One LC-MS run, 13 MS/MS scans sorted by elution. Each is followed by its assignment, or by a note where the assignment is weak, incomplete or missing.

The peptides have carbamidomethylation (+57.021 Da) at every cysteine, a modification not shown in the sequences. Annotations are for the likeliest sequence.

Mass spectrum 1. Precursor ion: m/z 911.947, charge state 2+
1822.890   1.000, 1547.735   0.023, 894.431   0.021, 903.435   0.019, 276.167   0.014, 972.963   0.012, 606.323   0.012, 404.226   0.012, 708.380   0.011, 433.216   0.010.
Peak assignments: 276.167 is b2, 404.226 is b3, 606.323 is b5, 903.435 is prec-NH3++, 1547.735 is y14, 1822.890 is prec
Peptide call: FKQTTTQEGIEQADAR
Confidence: 60%
Alternatives: something unlisted (prob. 40%)

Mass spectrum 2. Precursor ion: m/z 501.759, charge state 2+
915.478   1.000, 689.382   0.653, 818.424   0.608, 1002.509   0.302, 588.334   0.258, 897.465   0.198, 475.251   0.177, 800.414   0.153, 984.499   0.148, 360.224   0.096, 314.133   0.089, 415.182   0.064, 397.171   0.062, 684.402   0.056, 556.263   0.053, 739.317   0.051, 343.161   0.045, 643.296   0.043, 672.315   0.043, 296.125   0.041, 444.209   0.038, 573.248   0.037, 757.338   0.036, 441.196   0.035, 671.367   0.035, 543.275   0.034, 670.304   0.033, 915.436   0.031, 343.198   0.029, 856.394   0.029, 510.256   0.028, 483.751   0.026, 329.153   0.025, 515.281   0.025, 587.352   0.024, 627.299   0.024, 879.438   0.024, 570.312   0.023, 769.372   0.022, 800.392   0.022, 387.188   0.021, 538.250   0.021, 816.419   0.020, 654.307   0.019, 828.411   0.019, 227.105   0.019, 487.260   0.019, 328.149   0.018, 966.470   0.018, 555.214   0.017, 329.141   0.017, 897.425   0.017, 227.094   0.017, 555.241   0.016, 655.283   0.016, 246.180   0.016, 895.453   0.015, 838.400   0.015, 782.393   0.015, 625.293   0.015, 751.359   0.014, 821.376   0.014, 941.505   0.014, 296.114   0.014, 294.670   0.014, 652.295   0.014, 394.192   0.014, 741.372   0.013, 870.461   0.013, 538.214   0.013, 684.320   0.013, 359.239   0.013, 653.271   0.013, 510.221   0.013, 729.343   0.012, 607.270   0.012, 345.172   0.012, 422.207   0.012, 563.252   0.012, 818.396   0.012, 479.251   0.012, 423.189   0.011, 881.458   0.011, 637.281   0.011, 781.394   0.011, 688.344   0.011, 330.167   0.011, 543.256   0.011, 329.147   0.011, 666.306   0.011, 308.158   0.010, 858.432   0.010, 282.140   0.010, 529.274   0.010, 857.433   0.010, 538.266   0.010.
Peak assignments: 227.105 is internal PE, 246.180 is y2, 294.670 is y5++, 296.125 is b3-H2O, 314.133 is b3, 328.149 is internal PET, 329.147 is internal DNV, 330.167 is internal TLD, 343.161 is internal LDN, 343.198 is y3-NH3, 360.224 is y3, 387.188 is a4, 397.171 is b4-H2O, 415.182 is b4, 444.209 is internal TLDN, 475.251 is y4, 510.256 is b5-H2O, 556.263 is internal PETLD, 588.334 is y5, 643.296 is b6, 670.304 is internal PETLDN, 671.367 is y6-H2O, 689.382 is y6, 729.343 is a7, 739.317 is b7-H2O, 757.338 is b7, 800.414 is y7-H2O, 818.424 is y7, 828.411 is a8, 838.400 is b8-H2O, 856.394 is b8, 897.465 is y8-H2O, 915.478 is y8, 1002.509 is prec
Peptide call: SPETLDNVK
Confidence: 99%
Modified residues: none | Calculated monoisotopic mass: 1001.5029 Da | Bonds covered: 8 of 8 | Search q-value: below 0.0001 | Residues whose order the peaks leave open: none

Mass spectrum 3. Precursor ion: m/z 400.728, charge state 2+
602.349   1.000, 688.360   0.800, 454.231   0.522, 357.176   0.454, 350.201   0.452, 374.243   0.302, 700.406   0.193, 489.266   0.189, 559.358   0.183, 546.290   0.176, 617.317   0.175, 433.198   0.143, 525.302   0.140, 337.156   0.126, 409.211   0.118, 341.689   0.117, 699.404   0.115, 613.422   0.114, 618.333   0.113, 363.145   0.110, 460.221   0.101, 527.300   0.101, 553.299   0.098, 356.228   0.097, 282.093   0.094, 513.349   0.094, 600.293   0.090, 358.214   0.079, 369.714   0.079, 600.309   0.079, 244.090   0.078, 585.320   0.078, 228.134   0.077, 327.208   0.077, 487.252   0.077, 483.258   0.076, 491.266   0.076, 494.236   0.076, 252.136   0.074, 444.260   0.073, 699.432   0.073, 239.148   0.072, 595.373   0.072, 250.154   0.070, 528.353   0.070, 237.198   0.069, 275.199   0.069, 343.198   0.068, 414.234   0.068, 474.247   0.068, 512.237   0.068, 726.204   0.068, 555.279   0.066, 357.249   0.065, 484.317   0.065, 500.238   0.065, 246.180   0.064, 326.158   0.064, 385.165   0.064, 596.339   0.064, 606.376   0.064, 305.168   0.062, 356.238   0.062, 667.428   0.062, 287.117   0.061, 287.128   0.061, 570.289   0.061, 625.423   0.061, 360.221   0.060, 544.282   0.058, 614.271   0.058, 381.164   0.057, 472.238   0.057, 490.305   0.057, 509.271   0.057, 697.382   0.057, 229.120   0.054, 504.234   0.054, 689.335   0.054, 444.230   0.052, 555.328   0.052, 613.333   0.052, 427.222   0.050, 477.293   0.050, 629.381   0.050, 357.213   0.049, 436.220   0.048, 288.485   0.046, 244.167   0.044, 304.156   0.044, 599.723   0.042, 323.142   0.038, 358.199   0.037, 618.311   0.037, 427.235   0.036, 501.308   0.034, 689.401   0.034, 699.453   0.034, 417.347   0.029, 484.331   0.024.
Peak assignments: 246.180 is y2, 341.689 is y6-NH3++, 350.201 is y6++, 356.228 is y3-H2O, 357.176 is internal LDQ, 357.213 is y3-NH3, 374.243 is y3, 409.211 is b4-H2O, 427.222 is b4, 454.231 is internal PLDQ, 472.238 is y4-NH3, 489.266 is y4, 553.299 is internal PLDQV, 555.279 is b5, 585.320 is y5-NH3, 602.349 is y5, 699.404 is y6
Peptide call: TPLDQVK
Confidence: 99%
Modified residues: none | Calculated monoisotopic mass: 799.4440 Da | Bonds covered: 5 of 6 | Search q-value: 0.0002 | Residues whose order the peaks leave open: V6-K7

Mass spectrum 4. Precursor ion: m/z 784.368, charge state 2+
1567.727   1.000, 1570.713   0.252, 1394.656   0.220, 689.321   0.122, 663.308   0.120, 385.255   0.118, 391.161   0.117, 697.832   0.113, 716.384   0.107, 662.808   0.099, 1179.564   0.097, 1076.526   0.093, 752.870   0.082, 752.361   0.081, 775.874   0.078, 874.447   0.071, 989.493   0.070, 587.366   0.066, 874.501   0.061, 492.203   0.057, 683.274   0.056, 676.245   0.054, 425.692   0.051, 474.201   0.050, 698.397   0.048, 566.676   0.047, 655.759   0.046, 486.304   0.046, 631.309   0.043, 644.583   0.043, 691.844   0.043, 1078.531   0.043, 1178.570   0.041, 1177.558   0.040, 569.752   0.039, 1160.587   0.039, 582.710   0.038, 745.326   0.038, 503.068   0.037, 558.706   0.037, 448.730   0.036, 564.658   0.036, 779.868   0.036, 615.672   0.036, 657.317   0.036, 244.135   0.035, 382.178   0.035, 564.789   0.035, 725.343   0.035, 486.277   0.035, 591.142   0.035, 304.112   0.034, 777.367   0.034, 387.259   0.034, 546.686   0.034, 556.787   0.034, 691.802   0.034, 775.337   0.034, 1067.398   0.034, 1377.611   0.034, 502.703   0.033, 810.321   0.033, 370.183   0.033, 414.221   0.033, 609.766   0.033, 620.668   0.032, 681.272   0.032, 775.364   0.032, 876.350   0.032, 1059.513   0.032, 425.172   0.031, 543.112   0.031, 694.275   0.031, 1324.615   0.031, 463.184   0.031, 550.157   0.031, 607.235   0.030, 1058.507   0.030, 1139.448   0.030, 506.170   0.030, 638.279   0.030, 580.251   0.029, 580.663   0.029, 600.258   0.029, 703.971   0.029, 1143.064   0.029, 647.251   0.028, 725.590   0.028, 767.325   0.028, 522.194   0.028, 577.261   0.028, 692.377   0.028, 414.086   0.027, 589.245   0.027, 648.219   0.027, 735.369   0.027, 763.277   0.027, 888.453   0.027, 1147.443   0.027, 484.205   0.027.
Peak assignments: 304.112 is internal TSD, 385.255 is y3, 391.161 is b4, 474.201 is b5-H2O, 486.304 is y4, 492.203 is b5, 662.808 is y12++, 663.308 is y12++ isotope, 689.321 is y13-H2O++, 694.275 is b7, 698.397 is y6-H2O, 716.384 is y6, 725.343 is y14-NH3++, 775.364 is prec-H2O++, 874.447 is y8, 989.493 is y9, 1058.507 is y10-H2O, 1059.513 is y10-NH3, 1076.526 is y10, 1177.558 is y11, 1178.570 is y11 isotope, 1324.615 is y12, 1377.611 is y13-H2O, 1567.727 is prec
Peptide call: TAAM(ox)TSDSAETTPLR
Confidence: 99%
Modified residues: oxidation on M4 | Calculated monoisotopic mass: 1566.7196 Da | Bonds covered: 8 of 14 | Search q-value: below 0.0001 | Residues whose order the peaks leave open: T1-A3, S8-A9, E10-T11, P13-R15

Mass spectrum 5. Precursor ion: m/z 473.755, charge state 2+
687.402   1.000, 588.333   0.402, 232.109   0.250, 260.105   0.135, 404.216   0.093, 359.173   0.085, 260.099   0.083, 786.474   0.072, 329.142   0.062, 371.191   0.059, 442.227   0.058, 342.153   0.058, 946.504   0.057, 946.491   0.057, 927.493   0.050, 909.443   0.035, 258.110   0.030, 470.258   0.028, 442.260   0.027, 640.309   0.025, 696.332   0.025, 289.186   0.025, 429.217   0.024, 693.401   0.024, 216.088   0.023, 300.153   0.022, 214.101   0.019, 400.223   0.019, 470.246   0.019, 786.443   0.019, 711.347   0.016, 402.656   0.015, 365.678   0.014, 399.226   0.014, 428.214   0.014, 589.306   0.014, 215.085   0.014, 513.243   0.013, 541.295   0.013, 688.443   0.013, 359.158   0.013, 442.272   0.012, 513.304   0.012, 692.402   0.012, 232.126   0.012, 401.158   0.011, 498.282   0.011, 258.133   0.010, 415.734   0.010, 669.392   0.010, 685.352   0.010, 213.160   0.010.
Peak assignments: 213.160 is internal VI, 232.109 is a2, 260.105 is b2, 289.186 is y3, 300.153 is internal IAD, 329.142 is internal ADAA, 359.173 is b3, 371.191 is internal IADA, 399.226 is internal VIAD, 404.216 is y4, 588.333 is y6, 640.309 is b6-H2O, 669.392 is y7-H2O, 687.402 is y7, 711.347 is b7-H2O, 786.474 is y8, 946.504 is prec
Peptide call: CVVIADAAK
Confidence: 99%
Modified residues: only the fixed ones | Calculated monoisotopic mass: 945.4954 Da | Bonds covered: 5 of 8 | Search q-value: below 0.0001 | Residues whose order the peaks leave open: I4-A5, A7-K9

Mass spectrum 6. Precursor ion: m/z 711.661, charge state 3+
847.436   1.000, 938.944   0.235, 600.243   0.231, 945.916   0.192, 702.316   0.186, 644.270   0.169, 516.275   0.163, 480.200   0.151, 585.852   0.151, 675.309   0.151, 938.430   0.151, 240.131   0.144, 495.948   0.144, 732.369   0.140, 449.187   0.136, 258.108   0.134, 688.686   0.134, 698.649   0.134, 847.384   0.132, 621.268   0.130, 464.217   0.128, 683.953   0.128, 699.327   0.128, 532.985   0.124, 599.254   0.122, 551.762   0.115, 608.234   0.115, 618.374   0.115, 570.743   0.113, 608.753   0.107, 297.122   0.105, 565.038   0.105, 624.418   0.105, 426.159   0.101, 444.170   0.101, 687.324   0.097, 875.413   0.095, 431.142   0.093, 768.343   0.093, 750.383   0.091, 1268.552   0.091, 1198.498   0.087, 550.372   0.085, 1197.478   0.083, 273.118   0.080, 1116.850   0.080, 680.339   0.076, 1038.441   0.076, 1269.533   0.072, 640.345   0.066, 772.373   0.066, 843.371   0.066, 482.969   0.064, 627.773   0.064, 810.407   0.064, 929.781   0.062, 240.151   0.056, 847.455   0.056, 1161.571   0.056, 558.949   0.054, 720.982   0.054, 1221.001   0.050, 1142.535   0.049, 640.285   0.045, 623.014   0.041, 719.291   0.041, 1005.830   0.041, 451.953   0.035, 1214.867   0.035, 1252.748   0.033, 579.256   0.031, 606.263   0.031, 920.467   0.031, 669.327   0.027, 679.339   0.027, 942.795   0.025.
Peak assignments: 240.131 is internal APA, 258.108 is b2, 273.118 is internal GSQ, 297.122 is b3-H2O, 426.159 is b4-H2O, 444.170 is b4, 516.275 is y5, 599.254 is b11-H2O++, 679.339 is y6, 732.369 is y7-H2O, 750.383 is y7, 768.343 is b6-H2O, 843.371 is b7, 847.436 is y8, 938.430 is y18++, 1197.478 is b11-H2O
Peptide call: EQGEWRGEGADAPAYGSQKP
Confidence: 90%
Modified residues: none | Calculated monoisotopic mass: 2131.9559 Da | Bonds covered: 7 of 19 | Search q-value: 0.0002 | Residues whose order the peaks leave open: E1-Q2, G3-E4, W5-G7, E8-A12, G16-P20

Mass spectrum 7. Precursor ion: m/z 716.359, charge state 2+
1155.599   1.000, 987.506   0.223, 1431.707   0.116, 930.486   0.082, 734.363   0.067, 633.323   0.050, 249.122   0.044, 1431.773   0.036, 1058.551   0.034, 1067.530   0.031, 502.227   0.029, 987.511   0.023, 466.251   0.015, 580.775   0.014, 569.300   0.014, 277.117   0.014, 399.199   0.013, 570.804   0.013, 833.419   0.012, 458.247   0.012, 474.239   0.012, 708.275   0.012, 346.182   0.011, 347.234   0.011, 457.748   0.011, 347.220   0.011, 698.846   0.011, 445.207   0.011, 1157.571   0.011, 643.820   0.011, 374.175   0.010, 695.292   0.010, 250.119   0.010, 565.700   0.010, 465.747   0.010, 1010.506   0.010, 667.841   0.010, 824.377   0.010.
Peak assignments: 249.122 is a2, 277.117 is b2, 346.182 is a3, 347.234 is y3, 374.175 is b3, 445.207 is b4, 465.747 is y9++, 502.227 is b5, 569.300 is y12-H2O++, 633.323 is y6, 734.363 is y7, 930.486 is y9, 987.511 is y10, 1058.551 is y11, 1155.599 is y12, 1431.707 is prec
Peptide call: FEPAGPVTGNDSIK
Confidence: 99%
Modified residues: none | Calculated monoisotopic mass: 1430.7042 Da | Bonds covered: 7 of 13 | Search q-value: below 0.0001 | Residues whose order the peaks leave open: F1-E2, P6-V7, G9-D11, S12-K14

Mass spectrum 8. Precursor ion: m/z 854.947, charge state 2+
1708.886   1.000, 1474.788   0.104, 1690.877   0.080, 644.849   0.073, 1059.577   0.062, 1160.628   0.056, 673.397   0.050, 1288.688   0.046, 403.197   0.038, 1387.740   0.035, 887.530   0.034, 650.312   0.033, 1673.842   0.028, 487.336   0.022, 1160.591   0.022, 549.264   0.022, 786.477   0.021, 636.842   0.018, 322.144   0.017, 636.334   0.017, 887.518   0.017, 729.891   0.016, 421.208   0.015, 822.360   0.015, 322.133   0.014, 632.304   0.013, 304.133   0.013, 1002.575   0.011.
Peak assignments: 304.133 is b3-H2O, 322.144 is b3, 403.197 is b4-H2O, 421.208 is b4, 487.336 is y4, 549.264 is b5, 632.304 is b6-H2O, 636.334 is y12-NH3++, 636.842 is y12-NH3++ isotope, 644.849 is y12++, 650.312 is b6, 673.397 is y6, 786.477 is y7, 822.360 is b8, 887.530 is y8, 1002.575 is y9, 1059.577 is y10, 1160.628 is y11, 1288.688 is y12, 1387.740 is y13, 1474.788 is y14, 1708.886 is prec
Peptide call: AYSVQTGDTLGEIAKR
Confidence: 99%
Modified residues: none | Calculated monoisotopic mass: 1707.8792 Da | Bonds covered: 10 of 15 | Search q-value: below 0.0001 | Residues whose order the peaks leave open: A1-Y2, G11-E12, I13-R16

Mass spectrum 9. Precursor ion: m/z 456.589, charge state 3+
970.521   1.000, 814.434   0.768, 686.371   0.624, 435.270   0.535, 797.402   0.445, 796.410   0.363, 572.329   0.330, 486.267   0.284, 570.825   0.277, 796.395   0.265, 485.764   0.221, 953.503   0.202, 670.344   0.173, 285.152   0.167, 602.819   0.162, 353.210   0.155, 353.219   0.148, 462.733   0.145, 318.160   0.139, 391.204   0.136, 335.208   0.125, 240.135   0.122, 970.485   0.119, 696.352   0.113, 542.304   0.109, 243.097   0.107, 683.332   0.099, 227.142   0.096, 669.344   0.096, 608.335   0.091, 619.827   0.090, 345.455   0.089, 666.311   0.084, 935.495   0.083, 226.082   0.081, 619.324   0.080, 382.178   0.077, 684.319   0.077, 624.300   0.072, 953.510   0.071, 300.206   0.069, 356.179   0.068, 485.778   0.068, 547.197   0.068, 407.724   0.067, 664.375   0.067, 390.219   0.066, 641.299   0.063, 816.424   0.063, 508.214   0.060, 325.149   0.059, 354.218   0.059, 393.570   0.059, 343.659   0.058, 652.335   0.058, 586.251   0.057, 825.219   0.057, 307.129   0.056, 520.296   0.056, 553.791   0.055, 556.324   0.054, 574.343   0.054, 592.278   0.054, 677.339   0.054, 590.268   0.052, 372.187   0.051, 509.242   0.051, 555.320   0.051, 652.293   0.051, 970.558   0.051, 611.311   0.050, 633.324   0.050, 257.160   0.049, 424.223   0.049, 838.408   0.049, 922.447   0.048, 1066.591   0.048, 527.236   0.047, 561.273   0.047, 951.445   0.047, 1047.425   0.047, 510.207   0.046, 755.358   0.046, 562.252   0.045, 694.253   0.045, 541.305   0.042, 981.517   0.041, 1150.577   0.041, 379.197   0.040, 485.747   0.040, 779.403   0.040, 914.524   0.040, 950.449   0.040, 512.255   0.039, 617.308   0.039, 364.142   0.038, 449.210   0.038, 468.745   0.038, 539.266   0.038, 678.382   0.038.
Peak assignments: 257.160 is a3, 285.152 is b3, 407.724 is y6++, 435.270 is y3, 485.764 is y8++, 527.236 is internal QNHF, 542.304 is y9++, 570.825 is y10++, 572.329 is y4, 619.324 is y11-NH3++, 619.827 is y11-NH3++ isotope, 664.375 is b7-H2O, 669.344 is y5-NH3, 686.371 is y5, 779.403 is b8-NH3, 797.402 is y6-NH3, 814.434 is y6, 953.503 is y8-NH3, 970.521 is y8, 1066.591 is y9-NH3
Peptide call: LNGIGVQNHFIR
Confidence: 99%
Modified residues: none | Calculated monoisotopic mass: 1366.7470 Da | Bonds covered: 7 of 11 | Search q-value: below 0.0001 | Residues whose order the peaks leave open: L1-N2, G5-V6, F10-R12

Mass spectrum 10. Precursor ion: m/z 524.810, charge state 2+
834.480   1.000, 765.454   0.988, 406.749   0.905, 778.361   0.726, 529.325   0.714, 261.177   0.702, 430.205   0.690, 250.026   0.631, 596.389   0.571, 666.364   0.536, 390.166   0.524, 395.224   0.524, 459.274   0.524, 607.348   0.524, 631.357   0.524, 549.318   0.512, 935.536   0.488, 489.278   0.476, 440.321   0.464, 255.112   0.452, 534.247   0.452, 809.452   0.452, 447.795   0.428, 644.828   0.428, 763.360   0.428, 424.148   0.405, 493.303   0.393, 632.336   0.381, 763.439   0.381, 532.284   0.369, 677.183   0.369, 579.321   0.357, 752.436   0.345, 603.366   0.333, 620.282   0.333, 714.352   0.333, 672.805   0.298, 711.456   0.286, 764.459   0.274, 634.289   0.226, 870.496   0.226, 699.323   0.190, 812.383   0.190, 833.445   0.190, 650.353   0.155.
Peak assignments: 579.321 is y4, 650.353 is y5, 763.439 is y6, 834.480 is y7, 935.536 is y8
Peptide call: ITALAQIYR
Confidence: 90%
Modified residues: none | Calculated monoisotopic mass: 1047.6077 Da | Bonds covered: 5 of 8 | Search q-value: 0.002 | Residues whose order the peaks leave open: Q6-R9

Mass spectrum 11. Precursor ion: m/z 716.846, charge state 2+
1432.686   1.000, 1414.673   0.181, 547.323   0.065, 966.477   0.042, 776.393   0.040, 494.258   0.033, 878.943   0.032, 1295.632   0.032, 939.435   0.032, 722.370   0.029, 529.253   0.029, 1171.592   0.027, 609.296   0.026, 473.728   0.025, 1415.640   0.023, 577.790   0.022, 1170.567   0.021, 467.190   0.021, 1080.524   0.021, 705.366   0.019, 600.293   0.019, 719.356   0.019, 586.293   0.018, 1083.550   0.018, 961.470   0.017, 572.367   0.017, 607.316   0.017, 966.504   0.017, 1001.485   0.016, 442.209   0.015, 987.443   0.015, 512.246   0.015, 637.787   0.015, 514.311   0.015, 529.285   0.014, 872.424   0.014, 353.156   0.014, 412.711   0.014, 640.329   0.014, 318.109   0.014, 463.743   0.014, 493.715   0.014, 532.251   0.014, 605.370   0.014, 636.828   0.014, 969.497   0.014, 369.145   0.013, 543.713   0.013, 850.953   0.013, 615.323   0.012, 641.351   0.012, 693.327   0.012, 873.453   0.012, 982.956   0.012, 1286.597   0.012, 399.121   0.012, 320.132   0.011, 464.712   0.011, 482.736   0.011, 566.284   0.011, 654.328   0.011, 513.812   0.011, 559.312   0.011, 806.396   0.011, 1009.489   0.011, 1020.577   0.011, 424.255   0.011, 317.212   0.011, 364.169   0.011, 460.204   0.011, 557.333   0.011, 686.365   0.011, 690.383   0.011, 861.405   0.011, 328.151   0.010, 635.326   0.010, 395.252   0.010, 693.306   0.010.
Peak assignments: 353.156 is b3, 412.711 is b7++, 494.258 is y4, 532.251 is y9-NH3++, 609.296 is y5, 693.306 is b6-H2O, 722.370 is y6, 806.396 is b7-H2O, 939.435 is b8, 966.504 is y8, 1080.524 is y9, 1286.597 is b11, 1295.632 is y11, 1432.686 is prec
Peptide call: HSQNPFLDEFAK
Confidence: 90%
Modified residues: none | Calculated monoisotopic mass: 1431.6783 Da | Bonds covered: 7 of 11 | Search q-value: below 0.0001 | Residues whose order the peaks leave open: S2-Q3, P5-F6, E9-A11

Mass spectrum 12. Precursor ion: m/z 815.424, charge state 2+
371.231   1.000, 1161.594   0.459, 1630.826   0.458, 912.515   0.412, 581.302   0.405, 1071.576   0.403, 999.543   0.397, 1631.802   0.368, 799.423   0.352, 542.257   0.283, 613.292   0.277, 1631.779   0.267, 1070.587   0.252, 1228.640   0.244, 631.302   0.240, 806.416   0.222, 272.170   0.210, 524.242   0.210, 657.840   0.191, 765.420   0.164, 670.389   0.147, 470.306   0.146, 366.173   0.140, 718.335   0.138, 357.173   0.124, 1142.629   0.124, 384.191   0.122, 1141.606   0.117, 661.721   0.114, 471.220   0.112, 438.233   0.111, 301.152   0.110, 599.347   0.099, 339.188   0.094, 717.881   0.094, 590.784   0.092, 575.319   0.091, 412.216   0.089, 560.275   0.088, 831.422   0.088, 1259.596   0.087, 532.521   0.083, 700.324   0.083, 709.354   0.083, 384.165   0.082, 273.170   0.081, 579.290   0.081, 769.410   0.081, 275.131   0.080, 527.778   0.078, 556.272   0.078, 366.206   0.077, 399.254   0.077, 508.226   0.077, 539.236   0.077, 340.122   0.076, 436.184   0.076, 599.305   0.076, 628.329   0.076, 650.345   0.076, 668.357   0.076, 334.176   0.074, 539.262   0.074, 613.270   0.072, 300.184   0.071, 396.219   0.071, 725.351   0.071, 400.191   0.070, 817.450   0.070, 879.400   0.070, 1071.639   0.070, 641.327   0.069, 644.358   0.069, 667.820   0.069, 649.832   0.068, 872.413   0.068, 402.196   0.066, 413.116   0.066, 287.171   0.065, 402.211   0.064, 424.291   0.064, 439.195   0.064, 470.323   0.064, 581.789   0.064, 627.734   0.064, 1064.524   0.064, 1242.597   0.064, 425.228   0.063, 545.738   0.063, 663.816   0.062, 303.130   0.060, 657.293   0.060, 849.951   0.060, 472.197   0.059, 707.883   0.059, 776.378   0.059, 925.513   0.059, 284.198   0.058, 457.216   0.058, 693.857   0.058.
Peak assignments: 272.170 is y2, 371.231 is y3, 384.191 is b5-H2O, 402.196 is b5, 470.306 is y4, 471.220 is b6-H2O, 542.257 is b7-H2O, 560.275 is b7, 599.347 is y5, 613.292 is b8-H2O, 631.302 is b8, 650.345 is y13++, 670.389 is y6, 693.857 is y14++, 700.324 is b9-H2O, 718.335 is b9, 799.423 is y7, 806.416 is prec-H2O++, 831.422 is b10, 912.515 is y8, 999.543 is y9, 1070.587 is y10, 1141.606 is y11, 1228.640 is y12, 1259.596 is b14
Peptide call: GSVSASAASLEAEVVPR
Confidence: 99%
Modified residues: none | Calculated monoisotopic mass: 1628.8370 Da | Bonds covered: 13 of 16 | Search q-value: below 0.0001 | Residues whose order the peaks leave open: G1-V3, P16-R17

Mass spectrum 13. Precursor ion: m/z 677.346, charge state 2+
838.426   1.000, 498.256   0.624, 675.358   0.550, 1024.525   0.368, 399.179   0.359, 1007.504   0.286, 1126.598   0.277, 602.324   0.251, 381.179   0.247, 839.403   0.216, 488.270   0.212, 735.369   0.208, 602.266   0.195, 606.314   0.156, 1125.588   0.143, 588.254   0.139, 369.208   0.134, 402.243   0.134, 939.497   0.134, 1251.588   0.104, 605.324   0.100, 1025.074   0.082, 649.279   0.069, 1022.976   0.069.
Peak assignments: 402.243 is y3, 498.256 is b5-H2O, 675.358 is y6, 838.426 is y7, 1007.504 is y9-NH3, 1024.525 is y9, 1125.588 is y10
Peptide call: DLTSVYAMANLR
Confidence: 90%
Modified residues: none | Calculated monoisotopic mass: 1352.6758 Da | Bonds covered: 5 of 11 | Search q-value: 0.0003 | Residues whose order the peaks leave open: D1-L2, S4-V5, A7-A9, N10-R12

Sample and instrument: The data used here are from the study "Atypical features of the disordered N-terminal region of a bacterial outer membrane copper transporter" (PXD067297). This one is from Caulobacter vibrioides NA1000. Caulobacter vibrioides strains with mutated or truncated PcoB (outer membrane copper transporter) and PcoA were compared by proteomics of periplasmic/outer membrane fractions. The study asks how the PcoB N-terminal domain affects PcoA and PcoB abundance and stability. The sample: strain: NA1000; medium: PYE. The proteins underwent trypsin digestion. Acquisition instrument: timsTOF Pro.